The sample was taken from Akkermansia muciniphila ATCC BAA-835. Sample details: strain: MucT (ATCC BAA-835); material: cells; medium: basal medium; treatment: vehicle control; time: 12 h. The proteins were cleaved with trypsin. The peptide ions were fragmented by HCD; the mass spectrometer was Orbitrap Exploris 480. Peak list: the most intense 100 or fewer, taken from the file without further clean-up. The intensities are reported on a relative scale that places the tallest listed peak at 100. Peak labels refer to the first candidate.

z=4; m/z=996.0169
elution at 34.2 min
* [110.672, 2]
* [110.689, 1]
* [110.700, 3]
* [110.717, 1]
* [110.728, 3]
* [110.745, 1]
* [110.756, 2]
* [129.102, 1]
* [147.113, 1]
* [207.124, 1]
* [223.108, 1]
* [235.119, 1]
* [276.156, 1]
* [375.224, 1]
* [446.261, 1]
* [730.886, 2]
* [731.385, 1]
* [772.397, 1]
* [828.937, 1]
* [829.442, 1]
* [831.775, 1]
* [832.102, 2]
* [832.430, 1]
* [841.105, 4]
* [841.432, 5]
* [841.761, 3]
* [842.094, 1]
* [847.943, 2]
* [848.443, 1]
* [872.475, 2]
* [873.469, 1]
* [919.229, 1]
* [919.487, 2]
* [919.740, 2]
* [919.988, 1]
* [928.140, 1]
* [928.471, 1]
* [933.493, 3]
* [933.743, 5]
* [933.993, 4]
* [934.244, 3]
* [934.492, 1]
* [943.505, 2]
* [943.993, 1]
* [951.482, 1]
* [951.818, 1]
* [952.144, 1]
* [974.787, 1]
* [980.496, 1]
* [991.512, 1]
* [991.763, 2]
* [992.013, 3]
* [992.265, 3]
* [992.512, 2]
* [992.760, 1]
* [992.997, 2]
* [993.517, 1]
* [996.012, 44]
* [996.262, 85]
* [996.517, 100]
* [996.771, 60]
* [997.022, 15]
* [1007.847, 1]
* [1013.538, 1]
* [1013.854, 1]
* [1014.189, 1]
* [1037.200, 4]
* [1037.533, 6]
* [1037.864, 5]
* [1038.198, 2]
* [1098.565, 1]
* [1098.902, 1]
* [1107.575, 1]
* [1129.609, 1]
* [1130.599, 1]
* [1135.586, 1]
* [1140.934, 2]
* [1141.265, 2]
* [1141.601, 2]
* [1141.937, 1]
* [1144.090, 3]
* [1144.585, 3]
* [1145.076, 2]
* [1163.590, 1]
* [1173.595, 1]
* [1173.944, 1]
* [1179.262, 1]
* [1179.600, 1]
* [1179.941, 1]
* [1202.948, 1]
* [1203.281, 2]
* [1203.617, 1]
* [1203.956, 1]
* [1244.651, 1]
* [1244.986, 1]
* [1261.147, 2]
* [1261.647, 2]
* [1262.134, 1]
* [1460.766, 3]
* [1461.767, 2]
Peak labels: 147.113 y1 | 276.156 y2 | 375.224 y3 | 446.261 y4 | 872.475 y8 | 943.505 y9 | 1129.609 y11 | 1460.766 y14 | 730.886 y14++ | 847.943 y16++ | 1140.934 y32+++ | 1173.944 y33+++ | 933.493 y36++++ | 772.397 b14++ | 828.937 b15++ | 1144.090 b22++ | 1261.147 b24++ | 841.105 b24+++ | 951.482 b27+++ | 980.496 b28+++ | 1037.200 b30+++ | 1179.262 b34+++ | 1202.948 b35+++ | 129.102 y1-H2O | 1135.586 b22-NH3++ | 223.108 a2 | 991.512 precursor-H2O++++ | 991.763 precursor-NH3++++ | 996.012 precursor++++ | 207.124 internal-PH-CO | 235.119 internal-PH | 731.385 y14++ isotope | 829.442 b15++ isotope | 848.443 y16++ isotope | 933.743 y36++++ isotope | 933.993 y36++++ 2nd isotope | 934.244 y36++++ 3rd isotope | 951.818 b27+++ isotope | 952.144 b27+++ 2nd isotope | 992.013 precursor-NH3++++ isotope | 992.265 precursor-NH3++++ 2nd isotope | 992.512 precursor-NH3++++ 3rd isotope | 996.262 precursor++++ isotope | 996.517 precursor++++ 2nd isotope | 996.771 precursor++++ 3rd isotope | 1037.533 b30+++ isotope | 1037.864 b30+++ 2nd isotope | 1038.198 b30+++ 3rd isotope | 1141.265 y32+++ isotope | 1141.601 y32+++ 2nd isotope | 1141.937 y32+++ 3rd isotope | 1144.585 b22++ isotope | 1179.600 b34+++ isotope | 1179.941 b34+++ 2nd isotope | 1203.281 b35+++ isotope | 1203.617 b35+++ 2nd isotope | 1203.956 b35+++ 3rd isotope | 1261.647 b24++ isotope | 1461.767 y14 isotope
Candidate peptides:
#1 SYGPGVKEEQVRNVIASAVSSQPHPYASVAPISEAVEK: 99%
Mods: none; Elemental formula: C175H278N48O58; Calculated monoisotopic mass: 3980.0280 Da; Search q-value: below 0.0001; From protein: Uncharacterized protein (Amuc_1411, B2UKW1); Organism: Akkermansia muciniphila; Measured neutral mass: 3980.038 Da; Residues the ladder does not order: S1-Y2, G3-G5, K7-V14, A16-Q22, P23-H24, P25-A27, P31-E34